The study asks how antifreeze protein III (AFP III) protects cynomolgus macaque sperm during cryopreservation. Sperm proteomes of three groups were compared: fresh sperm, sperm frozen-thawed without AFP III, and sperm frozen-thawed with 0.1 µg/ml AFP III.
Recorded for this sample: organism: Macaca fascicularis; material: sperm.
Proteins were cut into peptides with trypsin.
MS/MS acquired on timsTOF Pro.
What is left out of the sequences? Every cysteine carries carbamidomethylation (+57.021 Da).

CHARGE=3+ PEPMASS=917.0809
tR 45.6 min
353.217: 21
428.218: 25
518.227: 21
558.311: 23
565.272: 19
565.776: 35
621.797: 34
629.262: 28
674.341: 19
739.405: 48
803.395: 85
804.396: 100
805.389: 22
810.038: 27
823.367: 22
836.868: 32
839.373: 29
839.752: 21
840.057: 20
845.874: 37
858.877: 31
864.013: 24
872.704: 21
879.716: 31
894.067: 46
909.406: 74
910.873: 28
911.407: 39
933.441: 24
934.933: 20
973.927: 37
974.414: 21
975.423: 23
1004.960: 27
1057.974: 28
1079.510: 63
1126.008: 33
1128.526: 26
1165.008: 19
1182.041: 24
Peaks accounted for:
- 803.395: y7
- 1079.510: y9 +FE
- 911.407: y16(2+)
- 629.262: b5
- 1128.526: b10
- 909.406: b16(2+)
- 973.927: b17(2+) +E
- 1057.974: b19(2+) +PA
- 739.405: y7-CH4SO
What it could be:
- AYHEQLSVAEITN[Ammonia-loss]ACFEPANQM[Oxidation]VK 0.35